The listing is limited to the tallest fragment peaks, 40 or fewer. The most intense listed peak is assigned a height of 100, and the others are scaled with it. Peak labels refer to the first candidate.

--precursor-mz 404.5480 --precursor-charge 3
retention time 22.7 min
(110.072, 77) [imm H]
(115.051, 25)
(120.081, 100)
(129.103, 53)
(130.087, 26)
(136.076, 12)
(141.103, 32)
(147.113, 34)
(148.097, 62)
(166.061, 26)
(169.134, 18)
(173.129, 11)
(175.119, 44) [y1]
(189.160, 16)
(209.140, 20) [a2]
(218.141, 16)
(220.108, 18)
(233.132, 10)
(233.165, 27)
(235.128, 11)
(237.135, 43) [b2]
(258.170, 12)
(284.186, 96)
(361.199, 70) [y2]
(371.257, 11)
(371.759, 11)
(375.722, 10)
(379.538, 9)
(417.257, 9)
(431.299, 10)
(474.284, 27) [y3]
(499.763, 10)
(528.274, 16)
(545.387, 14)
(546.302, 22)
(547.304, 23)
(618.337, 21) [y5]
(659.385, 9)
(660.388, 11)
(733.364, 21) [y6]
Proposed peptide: VHK[GG]DGSLWR
Estimated confidence: high, 99%
Lower-ranked matches: none
PTMs: a diglycine remnant of ubiquitin on K3 | Formula: C53H82N18O15 | Calculated monoisotopic mass: 1210.6207 Da | Precursor mass error: +1.2 ppm | Share of listed intensity explained: 30% | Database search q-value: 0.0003 | Neutral mass: 1210.622 Da | Residues whose order the peaks leave open: V1-H2, G5-S6

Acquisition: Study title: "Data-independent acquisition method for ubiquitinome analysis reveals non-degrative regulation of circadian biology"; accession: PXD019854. The material is from Homo sapiens. Proteolysis: trypsin. Instrument = Q Exactive; fragmentation = HCD.